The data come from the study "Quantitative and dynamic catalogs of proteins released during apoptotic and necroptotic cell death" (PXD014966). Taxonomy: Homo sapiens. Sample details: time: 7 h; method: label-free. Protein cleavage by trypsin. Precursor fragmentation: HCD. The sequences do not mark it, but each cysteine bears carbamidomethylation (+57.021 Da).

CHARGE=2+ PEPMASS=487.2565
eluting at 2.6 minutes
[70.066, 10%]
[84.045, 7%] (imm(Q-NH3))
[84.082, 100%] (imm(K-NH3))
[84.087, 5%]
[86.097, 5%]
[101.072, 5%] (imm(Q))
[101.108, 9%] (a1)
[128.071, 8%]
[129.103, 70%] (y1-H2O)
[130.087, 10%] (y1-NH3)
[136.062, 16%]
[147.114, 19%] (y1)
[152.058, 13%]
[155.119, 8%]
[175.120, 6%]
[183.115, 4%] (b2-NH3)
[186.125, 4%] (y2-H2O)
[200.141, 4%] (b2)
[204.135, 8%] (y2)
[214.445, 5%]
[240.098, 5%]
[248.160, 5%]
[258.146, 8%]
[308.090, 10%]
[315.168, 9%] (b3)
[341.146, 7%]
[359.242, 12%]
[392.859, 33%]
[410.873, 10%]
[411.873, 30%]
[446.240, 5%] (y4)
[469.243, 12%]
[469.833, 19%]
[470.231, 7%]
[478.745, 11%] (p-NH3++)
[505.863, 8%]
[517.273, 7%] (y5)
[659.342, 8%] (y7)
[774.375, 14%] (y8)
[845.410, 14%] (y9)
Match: KADAAANQGK
Estimated confidence: 99%
Precursor error: -0.4 ppm | Matched intensity: 56% | Cleavages seen: 7 of 9 | Neutral mass: 972.498 Da | Residues whose order the peaks leave open: N7-Q8